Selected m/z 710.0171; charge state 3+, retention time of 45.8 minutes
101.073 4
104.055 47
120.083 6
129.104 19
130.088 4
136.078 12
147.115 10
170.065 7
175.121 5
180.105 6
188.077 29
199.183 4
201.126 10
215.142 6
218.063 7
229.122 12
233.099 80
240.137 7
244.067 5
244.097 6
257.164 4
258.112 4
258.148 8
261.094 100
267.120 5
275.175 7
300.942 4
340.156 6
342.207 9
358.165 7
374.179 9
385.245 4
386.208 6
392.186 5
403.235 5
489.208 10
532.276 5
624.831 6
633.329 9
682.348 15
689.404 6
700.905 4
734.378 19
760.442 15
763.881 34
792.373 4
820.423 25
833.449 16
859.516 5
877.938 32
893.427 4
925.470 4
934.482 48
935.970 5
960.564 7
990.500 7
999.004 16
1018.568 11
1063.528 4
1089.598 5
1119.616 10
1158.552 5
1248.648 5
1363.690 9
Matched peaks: {"147.12": "y1 +K", "275.18": "y2 +Q", "403.24": "y3 +Q", "532.28": "y4 +E", "633.33": "y5 +T", "734.38": "y6 +T", "833.45": "y7 +V", "1018.57": "y9 +GK", "1119.62": "y10 +T", "624.83": "y11++ +E", "1363.69": "y12 +D", "682.35": "y12++", "763.88": "y13++ +Y", "820.42": "y14++ +L", "877.94": "y15++ +D", "934.48": "y16++ +L", "999.00": "y17++ +E", "261.09": "b2 +ME", "374.18": "b3 +L", "489.21": "b4 +D", "129.10": "y1-H2O", "130.09": "y1-NH3", "257.16": "y2-H2O", "258.15": "y2-NH3", "386.21": "y3-NH3", "925.47": "y16-H2O++", "233.10": "a2", "201.13": "internal-VT", "229.12": "internal-LD", "258.11": "internal-EQ", "340.16": "internal-ELD-H2O", "342.21": "internal-LDL", "358.17": "internal-ELD", "392.19": "internal-DLY", "101.07": "immonium Q", "104.06": "immonium M", "136.08": "immonium Y"}
Peptide call: MELDLYDETGKVTTEQQK (99%)
Share of listed intensity explained: 78% | Cleavages seen: 16 of 17 | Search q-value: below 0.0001 | Taxon: Carnobacterium divergens | Precursor neutral mass: 2127.029 Da | Order not fixed by the main ion series: G10-K11

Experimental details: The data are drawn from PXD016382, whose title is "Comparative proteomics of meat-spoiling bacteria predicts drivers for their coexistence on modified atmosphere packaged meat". Sample details: material: bacterial cells; medium: meat simulation medium; time: exponential growth phase. Digested with trypsin. Spectra were acquired by HCD fragmentation; the instrument was Q Exactive HF-X.